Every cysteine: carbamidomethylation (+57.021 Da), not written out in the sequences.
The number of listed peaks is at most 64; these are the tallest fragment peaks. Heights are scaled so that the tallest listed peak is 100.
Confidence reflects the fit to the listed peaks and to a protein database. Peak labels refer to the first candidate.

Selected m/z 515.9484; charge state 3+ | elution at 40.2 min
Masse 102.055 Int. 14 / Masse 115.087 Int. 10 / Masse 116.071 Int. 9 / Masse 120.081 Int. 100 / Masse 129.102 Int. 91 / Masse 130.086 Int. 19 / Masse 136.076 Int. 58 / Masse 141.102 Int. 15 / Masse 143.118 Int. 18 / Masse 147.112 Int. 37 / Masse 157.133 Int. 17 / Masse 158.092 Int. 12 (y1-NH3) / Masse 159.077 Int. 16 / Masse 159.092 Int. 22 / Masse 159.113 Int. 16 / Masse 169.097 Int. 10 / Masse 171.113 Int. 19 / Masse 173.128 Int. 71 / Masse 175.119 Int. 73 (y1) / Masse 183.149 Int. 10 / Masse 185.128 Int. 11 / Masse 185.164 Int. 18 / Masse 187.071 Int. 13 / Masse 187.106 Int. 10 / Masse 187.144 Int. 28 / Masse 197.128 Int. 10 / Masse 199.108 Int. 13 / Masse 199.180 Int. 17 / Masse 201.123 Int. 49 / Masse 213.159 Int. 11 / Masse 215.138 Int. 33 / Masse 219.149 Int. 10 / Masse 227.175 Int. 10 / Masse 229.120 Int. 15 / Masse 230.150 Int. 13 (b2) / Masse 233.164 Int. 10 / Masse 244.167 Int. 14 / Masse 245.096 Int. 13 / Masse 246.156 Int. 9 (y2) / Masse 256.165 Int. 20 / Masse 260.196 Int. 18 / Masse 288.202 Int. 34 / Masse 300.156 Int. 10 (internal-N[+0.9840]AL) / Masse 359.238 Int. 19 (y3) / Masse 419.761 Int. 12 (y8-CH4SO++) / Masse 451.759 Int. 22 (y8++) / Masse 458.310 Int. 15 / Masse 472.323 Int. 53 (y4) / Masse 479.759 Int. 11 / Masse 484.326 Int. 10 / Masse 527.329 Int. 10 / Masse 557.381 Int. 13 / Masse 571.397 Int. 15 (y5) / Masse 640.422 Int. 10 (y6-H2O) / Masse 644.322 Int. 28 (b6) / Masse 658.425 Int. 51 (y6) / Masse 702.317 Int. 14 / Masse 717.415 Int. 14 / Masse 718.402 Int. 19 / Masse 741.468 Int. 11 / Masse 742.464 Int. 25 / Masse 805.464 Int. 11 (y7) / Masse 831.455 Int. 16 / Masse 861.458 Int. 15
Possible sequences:
1) TKN[+0.9840]ALDPM[+15.9949]SVLLAR - 90%
Formula: C66H116N18O22S
Calculated monoisotopic mass: 1544.8232 Da
Error: +0.1 ppm
From protein: Lysosomal Pro-X carboxypeptidase (PRCP, P42785)
Species: Homo sapiens
Neutral mass: 1544.823 Da

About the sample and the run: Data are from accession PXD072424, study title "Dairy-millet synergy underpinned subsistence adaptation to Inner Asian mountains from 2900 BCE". The sample analysed here came from Homo sapiens. Sample details: material: dental calculus; extract: EDTA demineralization, FASP tryptic digest. The digestion used trypsin. Acquisition instrument: Q Exactive HF.